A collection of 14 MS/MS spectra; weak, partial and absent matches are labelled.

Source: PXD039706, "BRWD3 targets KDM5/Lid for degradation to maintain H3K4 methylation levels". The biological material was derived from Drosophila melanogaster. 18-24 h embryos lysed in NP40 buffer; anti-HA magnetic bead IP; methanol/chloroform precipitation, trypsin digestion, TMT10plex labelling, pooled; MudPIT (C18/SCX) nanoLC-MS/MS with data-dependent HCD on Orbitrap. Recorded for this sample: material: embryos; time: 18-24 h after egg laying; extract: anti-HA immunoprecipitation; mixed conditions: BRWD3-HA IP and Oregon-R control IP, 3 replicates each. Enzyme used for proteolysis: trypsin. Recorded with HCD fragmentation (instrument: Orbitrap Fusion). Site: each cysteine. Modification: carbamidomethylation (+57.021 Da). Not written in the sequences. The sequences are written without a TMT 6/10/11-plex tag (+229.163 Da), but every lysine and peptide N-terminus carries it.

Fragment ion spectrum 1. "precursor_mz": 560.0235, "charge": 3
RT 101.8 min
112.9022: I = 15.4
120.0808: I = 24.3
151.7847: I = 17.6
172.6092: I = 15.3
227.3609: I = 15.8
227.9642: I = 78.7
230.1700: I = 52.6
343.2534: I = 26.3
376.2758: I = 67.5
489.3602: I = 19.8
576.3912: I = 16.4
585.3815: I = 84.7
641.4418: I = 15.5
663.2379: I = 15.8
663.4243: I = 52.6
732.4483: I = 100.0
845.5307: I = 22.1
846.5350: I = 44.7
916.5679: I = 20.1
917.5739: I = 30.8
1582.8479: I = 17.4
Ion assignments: 376.2758 = y1; 489.3602 = y2; 576.3912 = y3; 663.4243 = y4; 343.2534 = b1; 585.3815 = b3; 732.4483 = b4; 845.5307 = b5; 916.5679 = b6; 120.0808 = immonium F; 230.1700 = cleaved tag
Call: ILEFIAVSSLK (99%)
Cleavages seen: 9 of 10

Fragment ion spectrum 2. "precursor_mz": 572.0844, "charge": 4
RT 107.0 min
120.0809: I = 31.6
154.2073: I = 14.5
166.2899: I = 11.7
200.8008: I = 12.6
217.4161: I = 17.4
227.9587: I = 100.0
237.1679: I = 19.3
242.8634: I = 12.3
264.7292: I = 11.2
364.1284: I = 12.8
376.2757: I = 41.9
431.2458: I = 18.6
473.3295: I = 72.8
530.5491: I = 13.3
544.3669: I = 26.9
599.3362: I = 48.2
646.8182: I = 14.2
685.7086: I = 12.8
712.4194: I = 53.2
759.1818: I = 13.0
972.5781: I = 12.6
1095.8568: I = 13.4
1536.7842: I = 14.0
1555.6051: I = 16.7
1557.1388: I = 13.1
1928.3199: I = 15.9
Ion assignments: 376.2757 = y1; 473.3295 = y2; 237.1679 = y2++; 544.3669 = y3; 431.2458 = b2; 599.3362 = b4; 712.4194 = b5; 972.5781 = b7; 120.0809 = immonium F
Call: NSPAIIFIDEIDAIAPK (90%)
Cleavages seen: 7 of 16

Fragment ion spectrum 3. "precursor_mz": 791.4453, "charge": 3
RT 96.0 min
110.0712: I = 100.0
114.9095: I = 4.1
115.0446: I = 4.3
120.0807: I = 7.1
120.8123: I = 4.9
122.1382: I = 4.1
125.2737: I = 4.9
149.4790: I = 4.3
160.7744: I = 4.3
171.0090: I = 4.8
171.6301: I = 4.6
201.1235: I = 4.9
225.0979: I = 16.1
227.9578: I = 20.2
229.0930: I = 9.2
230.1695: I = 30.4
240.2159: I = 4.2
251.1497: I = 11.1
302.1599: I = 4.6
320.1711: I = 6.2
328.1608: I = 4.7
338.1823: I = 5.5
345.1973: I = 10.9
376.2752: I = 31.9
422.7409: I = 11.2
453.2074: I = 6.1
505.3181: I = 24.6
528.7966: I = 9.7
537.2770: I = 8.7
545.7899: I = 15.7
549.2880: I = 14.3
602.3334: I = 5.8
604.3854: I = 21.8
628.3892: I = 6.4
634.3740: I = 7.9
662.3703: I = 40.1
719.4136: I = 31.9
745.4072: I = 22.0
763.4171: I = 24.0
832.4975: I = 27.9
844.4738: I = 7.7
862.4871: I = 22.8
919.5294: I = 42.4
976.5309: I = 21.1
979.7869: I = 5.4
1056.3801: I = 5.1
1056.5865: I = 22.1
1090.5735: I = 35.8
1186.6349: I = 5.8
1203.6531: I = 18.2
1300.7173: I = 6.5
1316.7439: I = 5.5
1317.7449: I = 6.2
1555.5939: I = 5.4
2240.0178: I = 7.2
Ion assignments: 376.2752 = y1; 505.3181 = y2; 604.3854 = y3; 719.4136 = y4; 832.4975 = y5; 919.5294 = y6; 1056.5865 = y7; 528.7966 = y7++; 345.1973 = b1; 549.2880 = b3; 662.3703 = b4; 763.4171 = b5; 862.4871 = b6; 976.5309 = b7; 1090.5735 = b8; 1203.6531 = b9; 1316.7439 = b10; 745.4072 = b5-H2O; 844.4738 = b6-H2O; 1186.6349 = b9-NH3; 634.3740 = a4; 201.1235 = internal TV; 225.0979 = internal HS; 229.0930 = internal NN; 251.1497 = internal LH; 320.1711 = internal LHS-H2O; 328.1608 = internal VNN; 338.1823 = internal LHS; 453.2074 = internal HSID; 110.0712 = immonium H; 120.0807 = immonium F; 230.1695 = cleaved tag; 1317.7449 = b10 isotope
Call: DFGLTVNNLLHSIDVEK (99%)
Cleavages seen: 15 of 16

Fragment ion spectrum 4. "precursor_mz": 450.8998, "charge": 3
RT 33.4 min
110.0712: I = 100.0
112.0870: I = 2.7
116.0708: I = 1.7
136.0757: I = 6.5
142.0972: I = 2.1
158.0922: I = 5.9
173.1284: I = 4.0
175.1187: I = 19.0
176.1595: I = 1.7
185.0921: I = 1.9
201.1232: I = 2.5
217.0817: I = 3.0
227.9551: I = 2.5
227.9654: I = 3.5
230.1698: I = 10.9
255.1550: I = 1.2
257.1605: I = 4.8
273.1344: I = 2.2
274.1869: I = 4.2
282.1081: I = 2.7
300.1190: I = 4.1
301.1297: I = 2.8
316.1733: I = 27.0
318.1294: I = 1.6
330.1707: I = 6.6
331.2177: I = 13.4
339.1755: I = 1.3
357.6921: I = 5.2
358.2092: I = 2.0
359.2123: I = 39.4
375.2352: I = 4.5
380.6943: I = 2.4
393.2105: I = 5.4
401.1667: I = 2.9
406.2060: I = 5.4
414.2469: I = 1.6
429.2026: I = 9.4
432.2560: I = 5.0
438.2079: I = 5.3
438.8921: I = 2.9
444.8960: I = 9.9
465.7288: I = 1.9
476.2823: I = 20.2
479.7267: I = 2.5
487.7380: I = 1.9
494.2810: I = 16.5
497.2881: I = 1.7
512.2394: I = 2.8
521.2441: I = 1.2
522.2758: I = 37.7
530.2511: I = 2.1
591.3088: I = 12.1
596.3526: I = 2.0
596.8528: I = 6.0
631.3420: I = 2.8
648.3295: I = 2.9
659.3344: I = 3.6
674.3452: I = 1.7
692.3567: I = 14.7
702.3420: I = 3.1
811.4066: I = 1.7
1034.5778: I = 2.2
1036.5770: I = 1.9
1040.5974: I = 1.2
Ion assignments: 175.1187 = y1; 274.1869 = y2; 375.2352 = y3; 476.2823 = y4; 591.3088 = y5; 692.3567 = y6; 359.2123 = b1; 522.2758 = b2; 659.3344 = b3; 330.1707 = b3++; 380.6943 = b4++; 438.2079 = b5++; 158.0922 = y1-NH3; 257.1605 = y2-NH3; 358.2092 = y3-NH3; 674.3452 = y6-H2O; 811.4066 = y7-H2O; 406.2060 = y7-H2O++; 487.7380 = y8-H2O++; 429.2026 = b5-H2O++; 479.7267 = b6-H2O++; 530.2511 = b7-H2O++; 331.2177 = a1; 494.2810 = a2; 631.3420 = a3; 444.8960 = precursor-H2O+++; 173.1284 = internal TV-CO; 201.1232 = internal TV; 217.0817 = internal TD; 273.1344 = internal YH-CO; 300.1190 = internal TDT-H2O; 301.1297 = internal YH; 318.1294 = internal TDT; 110.0712 = immonium H; 112.0870 = immonium R-NH3; 136.0757 = immonium Y; 230.1698 = cleaved tag
Call: EYHTDTTVR (99%)
Cleavages seen: 8 of 8

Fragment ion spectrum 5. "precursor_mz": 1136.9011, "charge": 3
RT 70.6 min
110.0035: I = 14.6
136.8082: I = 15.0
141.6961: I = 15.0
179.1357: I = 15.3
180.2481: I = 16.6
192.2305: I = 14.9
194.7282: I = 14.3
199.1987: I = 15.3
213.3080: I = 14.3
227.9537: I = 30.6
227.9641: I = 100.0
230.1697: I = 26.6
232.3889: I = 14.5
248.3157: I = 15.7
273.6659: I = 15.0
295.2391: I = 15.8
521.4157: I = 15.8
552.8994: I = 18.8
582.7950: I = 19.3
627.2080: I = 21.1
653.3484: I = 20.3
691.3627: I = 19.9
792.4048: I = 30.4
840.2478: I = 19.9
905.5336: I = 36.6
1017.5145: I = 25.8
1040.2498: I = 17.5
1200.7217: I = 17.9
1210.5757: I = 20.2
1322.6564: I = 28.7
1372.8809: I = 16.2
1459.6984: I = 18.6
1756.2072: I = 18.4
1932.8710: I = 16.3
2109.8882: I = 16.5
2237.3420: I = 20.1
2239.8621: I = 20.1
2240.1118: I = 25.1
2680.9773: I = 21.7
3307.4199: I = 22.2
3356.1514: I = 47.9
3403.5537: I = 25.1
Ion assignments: 653.3484 = y5; 1210.5757 = y12; 691.3627 = b4; 792.4048 = b5; 1017.5145 = b8; 1322.6564 = b11; 230.1697 = cleaved tag
Call: FDAQTPGAFGTPPAAAANAAAAAAAAGTDNHVQR (60%)

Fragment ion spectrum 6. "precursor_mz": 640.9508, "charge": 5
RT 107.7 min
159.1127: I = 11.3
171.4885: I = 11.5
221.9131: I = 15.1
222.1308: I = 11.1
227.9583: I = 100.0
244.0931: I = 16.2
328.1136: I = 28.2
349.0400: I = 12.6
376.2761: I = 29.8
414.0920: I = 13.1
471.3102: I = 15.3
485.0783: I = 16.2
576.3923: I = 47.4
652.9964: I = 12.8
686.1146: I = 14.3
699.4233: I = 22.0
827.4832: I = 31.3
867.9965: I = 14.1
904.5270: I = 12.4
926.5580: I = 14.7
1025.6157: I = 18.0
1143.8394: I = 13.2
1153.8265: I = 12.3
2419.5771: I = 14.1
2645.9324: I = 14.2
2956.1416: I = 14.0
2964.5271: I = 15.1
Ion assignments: 376.2761 = y1; 576.3923 = y3; 471.3102 = b2; 699.4233 = b4; 827.4832 = b5; 926.5580 = b6; 1025.6157 = b7; 328.1136 = internal DPD
Call: QLIDQVVQTALSETQDPDDISVTVK (90%)
Cleavages seen: 7 of 24

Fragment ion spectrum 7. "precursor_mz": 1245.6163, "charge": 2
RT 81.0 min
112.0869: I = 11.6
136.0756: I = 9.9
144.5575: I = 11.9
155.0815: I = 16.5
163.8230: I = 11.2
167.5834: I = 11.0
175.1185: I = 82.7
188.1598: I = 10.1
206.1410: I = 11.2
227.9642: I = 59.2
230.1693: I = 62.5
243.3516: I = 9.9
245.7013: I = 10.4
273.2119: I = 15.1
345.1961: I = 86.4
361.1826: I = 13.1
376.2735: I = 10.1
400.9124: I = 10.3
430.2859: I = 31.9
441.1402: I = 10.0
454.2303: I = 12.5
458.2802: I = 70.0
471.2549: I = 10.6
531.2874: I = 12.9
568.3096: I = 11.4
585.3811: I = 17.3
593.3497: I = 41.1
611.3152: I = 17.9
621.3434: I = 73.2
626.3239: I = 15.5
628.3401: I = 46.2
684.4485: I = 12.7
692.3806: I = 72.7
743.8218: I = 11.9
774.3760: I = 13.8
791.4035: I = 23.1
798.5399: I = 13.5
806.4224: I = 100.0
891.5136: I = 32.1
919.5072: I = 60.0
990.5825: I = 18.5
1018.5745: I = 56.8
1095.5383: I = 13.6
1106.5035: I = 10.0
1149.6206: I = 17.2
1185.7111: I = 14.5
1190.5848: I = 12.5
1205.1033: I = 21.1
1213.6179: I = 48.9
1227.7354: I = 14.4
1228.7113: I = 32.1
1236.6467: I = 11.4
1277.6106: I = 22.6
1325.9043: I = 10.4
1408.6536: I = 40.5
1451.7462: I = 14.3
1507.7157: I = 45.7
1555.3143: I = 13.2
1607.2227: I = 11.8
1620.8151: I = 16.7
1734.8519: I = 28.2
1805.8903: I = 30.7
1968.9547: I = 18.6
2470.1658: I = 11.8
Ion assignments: 175.1185 = y1; 361.1826 = y3; 531.2874 = y5; 628.3401 = y6; 791.4035 = y7; 345.1961 = b1; 458.2802 = b2; 621.3434 = b3; 692.3806 = b4; 806.4224 = b5; 919.5072 = b6; 1018.5745 = b7; 1149.6206 = b8; 1236.6467 = b9; 1451.7462 = b12; 611.3152 = y6-NH3; 774.3760 = y7-NH3; 1190.5848 = y12-CH4SO; 1277.6106 = y13-CH4SO; 1408.6536 = y14-CH4SO; 1507.7157 = y15-CH4SO; 1734.8519 = y17-CH4SO; 1805.8903 = y18-CH4SO; 1968.9547 = y19-CH4SO; 430.2859 = a2; 593.3497 = a3; 891.5136 = a6; 990.5825 = a7; 1213.6179 = precursor-CH4SO++; 155.0815 = internal PG; 454.2303 = internal PGIAD; 112.0869 = immonium R-NH3; 136.0756 = immonium Y; 230.1693 = cleaved tag
Call: DLYANIVMSGGTTM[+15.9949]YPGIADR (98%)
Cleavages seen: 15 of 20

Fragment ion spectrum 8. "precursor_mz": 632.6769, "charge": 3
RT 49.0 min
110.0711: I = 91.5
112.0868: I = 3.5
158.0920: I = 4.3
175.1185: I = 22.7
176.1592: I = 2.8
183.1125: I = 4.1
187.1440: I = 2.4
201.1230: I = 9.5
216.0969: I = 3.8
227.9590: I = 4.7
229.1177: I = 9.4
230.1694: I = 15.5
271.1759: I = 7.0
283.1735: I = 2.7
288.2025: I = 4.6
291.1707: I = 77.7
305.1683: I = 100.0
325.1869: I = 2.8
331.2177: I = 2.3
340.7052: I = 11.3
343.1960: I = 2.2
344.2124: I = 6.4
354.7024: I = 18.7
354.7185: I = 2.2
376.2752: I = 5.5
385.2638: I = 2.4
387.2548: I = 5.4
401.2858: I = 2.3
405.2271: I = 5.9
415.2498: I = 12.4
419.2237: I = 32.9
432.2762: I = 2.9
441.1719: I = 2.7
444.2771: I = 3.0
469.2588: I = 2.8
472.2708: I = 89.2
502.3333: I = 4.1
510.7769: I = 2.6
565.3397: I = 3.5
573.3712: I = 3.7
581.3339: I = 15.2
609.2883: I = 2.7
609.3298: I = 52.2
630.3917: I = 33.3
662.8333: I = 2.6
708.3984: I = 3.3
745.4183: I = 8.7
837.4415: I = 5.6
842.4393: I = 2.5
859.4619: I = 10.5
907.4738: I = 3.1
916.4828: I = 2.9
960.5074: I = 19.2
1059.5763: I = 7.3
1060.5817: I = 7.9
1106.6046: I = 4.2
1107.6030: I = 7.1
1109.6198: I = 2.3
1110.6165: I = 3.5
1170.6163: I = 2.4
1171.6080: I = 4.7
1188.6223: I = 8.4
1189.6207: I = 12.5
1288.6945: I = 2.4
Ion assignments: 175.1185 = y1; 288.2025 = y2; 401.2858 = y3; 502.3333 = y4; 573.3712 = y5; 630.3917 = y6; 745.4183 = y7; 859.4619 = y8; 960.5074 = y9; 1059.5763 = y10; 1188.6223 = y11; 344.2124 = b1; 415.2498 = b2; 472.2708 = b3; 609.3298 = b4; 305.1683 = b4++; 708.3984 = b5; 354.7024 = b5++; 837.4415 = b6; 419.2237 = b6++; 158.0920 = y1-NH3; 271.1759 = y2-NH3; 842.4393 = y8-NH3; 1170.6163 = y11-H2O; 387.2548 = a2; 444.2771 = a3; 581.3339 = a4; 183.1125 = internal VT-H2O; 201.1230 = internal VT; 216.0969 = internal TN; 229.1177 = internal VE; 343.1960 = internal GATI; 110.0711 = immonium H; 112.0868 = immonium R-NH3; 230.1694 = cleaved tag; 1060.5817 = y10 isotope
Call: NAGHVEVTNDGATILR (99%)
Cleavages seen: 15 of 15

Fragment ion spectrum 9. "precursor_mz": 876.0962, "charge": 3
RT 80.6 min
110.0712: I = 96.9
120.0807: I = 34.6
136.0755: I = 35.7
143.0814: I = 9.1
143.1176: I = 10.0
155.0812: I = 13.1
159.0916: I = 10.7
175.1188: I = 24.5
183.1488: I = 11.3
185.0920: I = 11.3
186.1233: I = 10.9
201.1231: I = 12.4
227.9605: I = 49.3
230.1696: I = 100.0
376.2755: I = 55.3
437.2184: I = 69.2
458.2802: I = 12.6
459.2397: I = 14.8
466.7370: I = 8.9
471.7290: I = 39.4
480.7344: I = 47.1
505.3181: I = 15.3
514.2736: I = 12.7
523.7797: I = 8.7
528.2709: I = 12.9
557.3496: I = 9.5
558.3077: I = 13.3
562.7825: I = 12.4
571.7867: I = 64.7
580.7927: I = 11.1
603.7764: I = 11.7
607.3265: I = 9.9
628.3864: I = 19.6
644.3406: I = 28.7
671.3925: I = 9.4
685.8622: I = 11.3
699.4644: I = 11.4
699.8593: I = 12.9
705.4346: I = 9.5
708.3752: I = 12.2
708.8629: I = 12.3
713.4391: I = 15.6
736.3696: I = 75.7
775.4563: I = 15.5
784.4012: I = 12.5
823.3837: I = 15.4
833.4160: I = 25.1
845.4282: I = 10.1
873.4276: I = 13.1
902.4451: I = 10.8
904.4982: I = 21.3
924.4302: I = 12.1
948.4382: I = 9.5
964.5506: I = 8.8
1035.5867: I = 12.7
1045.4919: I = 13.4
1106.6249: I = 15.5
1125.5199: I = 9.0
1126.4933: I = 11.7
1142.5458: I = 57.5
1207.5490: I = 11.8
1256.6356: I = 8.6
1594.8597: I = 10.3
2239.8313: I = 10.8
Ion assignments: 175.1188 = y1; 603.7764 = y10++; 1125.5199 = y19++; 607.3265 = b3; 736.3696 = b4; 873.4276 = b5; 437.2184 = b5++; 480.7344 = b6++; 580.7927 = b8++; 833.4160 = y7-CH4SO; 948.4382 = y8-CH4SO; 1045.4919 = y9-CH4SO; 1142.5458 = y10-CH4SO; 471.7290 = b6-H2O++; 528.2709 = b7-H2O++; 571.7867 = b8-H2O++; 708.3752 = a4; 201.1231 = internal SI; 110.0712 = immonium H; 120.0807 = immonium F; 230.1696 = cleaved tag
Call: FETEHSISFIPPDGEFELM[+15.9949]R (90%)
Cleavages seen: 8 of 19

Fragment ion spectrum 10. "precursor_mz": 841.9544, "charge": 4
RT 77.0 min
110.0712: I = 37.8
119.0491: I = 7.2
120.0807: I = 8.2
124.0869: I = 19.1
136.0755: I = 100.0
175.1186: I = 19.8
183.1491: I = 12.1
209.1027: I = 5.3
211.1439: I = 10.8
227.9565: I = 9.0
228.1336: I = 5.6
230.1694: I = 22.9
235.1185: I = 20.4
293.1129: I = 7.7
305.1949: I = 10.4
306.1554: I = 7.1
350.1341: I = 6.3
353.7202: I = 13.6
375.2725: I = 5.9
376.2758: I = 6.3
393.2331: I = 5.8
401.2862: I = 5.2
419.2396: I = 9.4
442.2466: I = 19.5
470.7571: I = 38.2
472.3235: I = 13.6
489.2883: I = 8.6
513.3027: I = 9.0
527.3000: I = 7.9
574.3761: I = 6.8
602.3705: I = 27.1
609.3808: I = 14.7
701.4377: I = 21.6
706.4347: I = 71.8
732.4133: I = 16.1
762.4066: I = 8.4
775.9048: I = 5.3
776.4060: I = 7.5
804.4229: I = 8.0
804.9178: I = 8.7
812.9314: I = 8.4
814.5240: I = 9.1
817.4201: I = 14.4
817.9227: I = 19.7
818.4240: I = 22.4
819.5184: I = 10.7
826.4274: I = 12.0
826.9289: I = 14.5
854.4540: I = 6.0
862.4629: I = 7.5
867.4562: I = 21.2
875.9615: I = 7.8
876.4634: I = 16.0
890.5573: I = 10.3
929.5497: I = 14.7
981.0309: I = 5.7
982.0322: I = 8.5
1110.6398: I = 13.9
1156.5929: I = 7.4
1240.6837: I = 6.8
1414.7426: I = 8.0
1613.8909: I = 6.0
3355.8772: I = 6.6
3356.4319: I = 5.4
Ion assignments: 175.1186 = y1; 401.2862 = y3; 472.3235 = y4; 609.3808 = y5; 305.1949 = y5++; 706.4347 = y6; 353.7202 = y6++; 819.5184 = y7; 890.5573 = y8; 489.2883 = b3; 602.3705 = b4; 701.4377 = b5; 814.5240 = b6; 929.5497 = b7; 775.9048 = b14-H2O++; 826.4274 = b15-H2O++; 875.9615 = b16-H2O++; 981.0309 = b18-H2O++; 574.3761 = a4; 183.1491 = internal PI-CO; 209.1027 = internal HA; 211.1439 = internal PI; 235.1185 = internal PH; 293.1129 = internal YE; 306.1554 = internal PHA; 350.1341 = internal YEG; 419.2396 = internal ALPH; 110.0712 = immonium H; 120.0807 = immonium F; 136.0755 = immonium Y; 230.1694 = cleaved tag; 776.4060 = b14-H2O++ isotope; 826.9289 = b15-H2O++ isotope; 876.4634 = b16-H2O++ isotope
Call: TTGIVLDSGDGVSHTVPIYEGFALPHAILR (90%)
Cleavages seen: 12 of 29

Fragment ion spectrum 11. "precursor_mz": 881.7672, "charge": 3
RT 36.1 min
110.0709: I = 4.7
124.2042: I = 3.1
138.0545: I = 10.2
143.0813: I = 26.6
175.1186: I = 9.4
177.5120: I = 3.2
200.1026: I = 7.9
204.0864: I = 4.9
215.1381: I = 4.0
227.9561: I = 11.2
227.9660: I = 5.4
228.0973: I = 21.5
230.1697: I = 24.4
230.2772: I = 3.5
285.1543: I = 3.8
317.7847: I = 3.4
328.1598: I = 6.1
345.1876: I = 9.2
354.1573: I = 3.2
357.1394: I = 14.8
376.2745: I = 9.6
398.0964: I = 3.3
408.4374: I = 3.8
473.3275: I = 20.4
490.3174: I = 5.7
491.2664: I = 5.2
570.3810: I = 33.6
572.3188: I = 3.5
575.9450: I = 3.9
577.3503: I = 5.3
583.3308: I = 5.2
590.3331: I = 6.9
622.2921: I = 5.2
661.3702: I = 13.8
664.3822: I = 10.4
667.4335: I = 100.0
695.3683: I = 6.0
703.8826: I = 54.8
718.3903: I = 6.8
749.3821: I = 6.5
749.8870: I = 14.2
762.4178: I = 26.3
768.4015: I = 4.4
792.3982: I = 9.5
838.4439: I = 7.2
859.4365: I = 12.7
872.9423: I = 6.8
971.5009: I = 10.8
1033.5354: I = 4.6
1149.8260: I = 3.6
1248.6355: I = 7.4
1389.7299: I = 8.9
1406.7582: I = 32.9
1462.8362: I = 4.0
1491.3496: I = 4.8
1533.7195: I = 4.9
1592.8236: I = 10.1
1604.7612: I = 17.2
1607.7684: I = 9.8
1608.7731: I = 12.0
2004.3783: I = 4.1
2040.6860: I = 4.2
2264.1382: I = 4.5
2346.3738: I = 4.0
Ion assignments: 376.2745 = y1; 490.3174 = y2; 577.3503 = y3; 664.3822 = y4; 838.4439 = y6; 491.2664 = b3; 590.3331 = b4; 661.3702 = b5; 762.4178 = b6; 1033.5354 = b9; 572.3188 = b4-H2O; 230.1697 = cleaved tag
Call: SSSVATPSSTTNNNNNSSSSNK (90%)
Cleavages seen: 10 of 21

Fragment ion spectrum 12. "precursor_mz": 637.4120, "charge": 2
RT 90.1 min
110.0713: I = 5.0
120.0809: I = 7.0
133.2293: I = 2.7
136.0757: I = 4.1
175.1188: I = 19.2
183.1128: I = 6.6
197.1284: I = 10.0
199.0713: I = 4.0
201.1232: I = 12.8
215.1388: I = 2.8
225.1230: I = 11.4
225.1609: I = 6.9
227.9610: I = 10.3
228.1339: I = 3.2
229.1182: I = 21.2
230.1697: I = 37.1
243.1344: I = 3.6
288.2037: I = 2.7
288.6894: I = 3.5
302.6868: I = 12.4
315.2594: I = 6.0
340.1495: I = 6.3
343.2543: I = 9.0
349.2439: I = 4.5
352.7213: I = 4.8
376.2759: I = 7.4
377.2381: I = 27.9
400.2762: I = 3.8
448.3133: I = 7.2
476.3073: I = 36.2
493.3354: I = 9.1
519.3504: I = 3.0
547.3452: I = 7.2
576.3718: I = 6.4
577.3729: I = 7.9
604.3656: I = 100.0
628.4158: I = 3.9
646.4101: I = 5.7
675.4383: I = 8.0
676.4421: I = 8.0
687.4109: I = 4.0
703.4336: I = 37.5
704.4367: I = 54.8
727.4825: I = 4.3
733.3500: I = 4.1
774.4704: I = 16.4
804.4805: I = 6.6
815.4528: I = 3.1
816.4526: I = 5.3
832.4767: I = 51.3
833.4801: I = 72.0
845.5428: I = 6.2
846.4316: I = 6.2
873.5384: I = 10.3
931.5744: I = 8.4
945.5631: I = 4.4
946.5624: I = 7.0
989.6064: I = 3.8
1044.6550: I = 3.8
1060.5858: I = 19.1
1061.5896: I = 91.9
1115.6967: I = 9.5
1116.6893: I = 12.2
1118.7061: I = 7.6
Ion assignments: 175.1188 = y1; 288.2037 = y2; 628.4158 = y6; 727.4825 = y7; 931.5744 = y9; 343.2543 = b1; 400.2762 = b2; 547.3452 = b3; 646.4101 = b4; 774.4704 = b6; 873.5384 = b7; 315.2594 = a1; 519.3504 = a3; 845.5428 = a7; 120.0809 = immonium F; 230.1697 = cleaved tag
Call: LGFVAGVILR (90%)
Cleavages seen: 8 of 9

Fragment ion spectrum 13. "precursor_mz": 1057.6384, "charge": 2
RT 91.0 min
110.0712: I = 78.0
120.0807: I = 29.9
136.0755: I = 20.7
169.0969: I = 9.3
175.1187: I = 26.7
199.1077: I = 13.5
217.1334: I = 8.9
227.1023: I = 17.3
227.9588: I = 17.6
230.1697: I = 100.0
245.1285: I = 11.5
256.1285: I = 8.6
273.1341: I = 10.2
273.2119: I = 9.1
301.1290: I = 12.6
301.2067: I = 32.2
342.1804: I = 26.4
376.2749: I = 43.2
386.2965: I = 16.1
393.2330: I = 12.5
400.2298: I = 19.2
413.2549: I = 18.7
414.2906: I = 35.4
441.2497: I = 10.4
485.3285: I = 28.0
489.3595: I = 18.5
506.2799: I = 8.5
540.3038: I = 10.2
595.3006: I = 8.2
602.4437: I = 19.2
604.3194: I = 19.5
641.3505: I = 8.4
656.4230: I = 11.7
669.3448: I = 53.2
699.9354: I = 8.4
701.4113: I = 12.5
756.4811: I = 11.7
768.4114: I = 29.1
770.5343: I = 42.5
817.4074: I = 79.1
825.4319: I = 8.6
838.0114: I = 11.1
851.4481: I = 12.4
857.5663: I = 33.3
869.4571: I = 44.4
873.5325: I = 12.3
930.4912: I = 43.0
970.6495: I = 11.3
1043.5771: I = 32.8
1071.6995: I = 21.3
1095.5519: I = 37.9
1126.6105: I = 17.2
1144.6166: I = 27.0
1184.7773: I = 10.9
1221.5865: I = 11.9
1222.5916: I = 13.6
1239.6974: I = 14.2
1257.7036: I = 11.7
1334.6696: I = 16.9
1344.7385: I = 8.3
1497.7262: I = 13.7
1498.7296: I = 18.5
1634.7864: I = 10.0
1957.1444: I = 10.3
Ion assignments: 376.2749 = y1; 489.3595 = y2; 602.4437 = y3; 770.5343 = y5; 857.5663 = y6; 970.6495 = y7; 1071.6995 = y8; 1184.7773 = y9; 301.2067 = b1; 414.2906 = b2; 485.3285 = b3; 817.4074 = b6; 930.4912 = b7; 1043.5771 = b8; 1144.6166 = b9; 1257.7036 = b10; 1344.7385 = b11; 1126.6105 = b9-H2O; 1239.6974 = b10-H2O; 273.2119 = a1; 386.2965 = a2; 256.1285 = internal SPA; 230.1697 = cleaved tag
Call: ALAGCDLLTISPALLK (99%)
Cleavages seen: 12 of 15

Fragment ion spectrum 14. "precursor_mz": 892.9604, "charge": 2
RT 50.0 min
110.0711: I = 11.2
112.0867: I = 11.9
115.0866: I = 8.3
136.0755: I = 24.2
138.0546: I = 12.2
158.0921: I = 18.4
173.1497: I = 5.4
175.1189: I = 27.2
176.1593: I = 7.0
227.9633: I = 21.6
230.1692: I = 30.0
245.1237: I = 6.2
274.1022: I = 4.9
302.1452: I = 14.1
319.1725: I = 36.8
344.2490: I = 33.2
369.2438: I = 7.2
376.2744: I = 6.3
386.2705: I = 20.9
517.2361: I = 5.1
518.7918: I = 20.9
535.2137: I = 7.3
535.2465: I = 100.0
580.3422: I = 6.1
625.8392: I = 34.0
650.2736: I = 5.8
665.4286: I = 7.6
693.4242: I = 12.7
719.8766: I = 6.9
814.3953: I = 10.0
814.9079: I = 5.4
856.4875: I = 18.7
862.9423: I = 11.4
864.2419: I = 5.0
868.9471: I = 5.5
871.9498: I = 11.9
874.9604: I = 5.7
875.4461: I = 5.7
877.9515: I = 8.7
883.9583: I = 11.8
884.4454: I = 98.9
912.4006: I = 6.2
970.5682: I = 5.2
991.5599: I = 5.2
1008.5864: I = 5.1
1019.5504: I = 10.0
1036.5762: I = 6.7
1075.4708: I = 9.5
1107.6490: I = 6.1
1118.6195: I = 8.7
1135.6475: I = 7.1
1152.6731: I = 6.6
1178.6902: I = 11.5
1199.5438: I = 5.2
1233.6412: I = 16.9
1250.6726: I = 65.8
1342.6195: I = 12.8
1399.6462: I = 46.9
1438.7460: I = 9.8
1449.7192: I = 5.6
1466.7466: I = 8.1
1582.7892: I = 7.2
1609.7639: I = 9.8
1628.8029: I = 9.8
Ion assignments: 175.1189 = y1; 319.1725 = y3; 535.2465 = y5; 650.2736 = y6; 912.4006 = y8; 1075.4708 = y9; 1342.6195 = y12; 1399.6462 = y13; 386.2705 = b1; 1036.5762 = b7; 518.7918 = b7++; 1135.6475 = b8; 1250.6726 = b9; 625.8392 = b9++; 1466.7466 = b11; 158.0921 = y1-NH3; 245.1237 = y2-NH3; 302.1452 = y3-NH3; 517.2361 = y5-H2O; 580.3422 = b4-NH3; 693.4242 = b5-NH3; 856.4875 = b6-NH3; 1019.5504 = b7-NH3; 1118.6195 = b8-NH3; 1233.6412 = b9-NH3; 1449.7192 = b11-NH3; 1008.5864 = a7; 1107.6490 = a8; 1438.7460 = a11; 883.9583 = precursor-H2O++; 884.4454 = precursor-NH3++; 274.1022 = internal SEG; 112.0867 = immonium R-NH3; 136.0755 = immonium Y; 230.1692 = cleaved tag
Call: RGPGLYYVDSEGSR (99%)
Cleavages seen: 9 of 13